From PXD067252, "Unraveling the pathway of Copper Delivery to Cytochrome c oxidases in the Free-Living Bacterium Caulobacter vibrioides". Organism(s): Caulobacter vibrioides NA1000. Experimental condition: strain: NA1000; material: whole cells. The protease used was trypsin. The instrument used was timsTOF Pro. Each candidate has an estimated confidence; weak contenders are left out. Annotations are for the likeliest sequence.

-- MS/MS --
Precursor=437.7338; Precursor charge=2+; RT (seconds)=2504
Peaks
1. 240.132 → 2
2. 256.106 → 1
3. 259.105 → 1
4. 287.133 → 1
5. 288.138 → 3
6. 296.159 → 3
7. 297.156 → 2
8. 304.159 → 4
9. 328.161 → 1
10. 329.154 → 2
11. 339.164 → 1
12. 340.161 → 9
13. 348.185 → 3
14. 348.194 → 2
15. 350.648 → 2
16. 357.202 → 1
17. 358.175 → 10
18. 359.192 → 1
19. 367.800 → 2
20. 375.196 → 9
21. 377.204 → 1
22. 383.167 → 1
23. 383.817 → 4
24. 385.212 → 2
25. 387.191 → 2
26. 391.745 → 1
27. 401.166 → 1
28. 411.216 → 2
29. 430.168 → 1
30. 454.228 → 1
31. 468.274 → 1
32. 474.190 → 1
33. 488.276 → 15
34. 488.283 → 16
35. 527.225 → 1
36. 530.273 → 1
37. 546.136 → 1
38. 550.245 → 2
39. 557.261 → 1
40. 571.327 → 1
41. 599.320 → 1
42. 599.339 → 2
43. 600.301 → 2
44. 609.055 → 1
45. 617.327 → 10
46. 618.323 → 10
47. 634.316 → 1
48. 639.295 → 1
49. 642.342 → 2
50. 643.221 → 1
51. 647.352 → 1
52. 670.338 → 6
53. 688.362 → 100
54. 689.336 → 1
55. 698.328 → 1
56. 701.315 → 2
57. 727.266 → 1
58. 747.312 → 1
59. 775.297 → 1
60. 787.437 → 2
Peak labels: 304.159 y2, 375.196 y3, 488.283 y4, 617.327 y5, 688.362 y6, 787.437 y7, 387.191 b4, 287.133 y2-NH3, 358.175 y3-NH3, 599.320 y5-H2O, 600.301 y5-NH3, 385.212 y7-H2O(2+), 240.132 b3-H2O, 359.192 a4
Suggested sequence: SVAEIAER
Posterior probability: 0.99
PTMs: none
Calculated mass: 873.4556 Da
Precursor error: -2.9 ppm
Backbone bonds with an ion: 6 of 7
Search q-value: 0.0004
Observed mass: 873.453 Da
Termini: one end was not made by the enzyme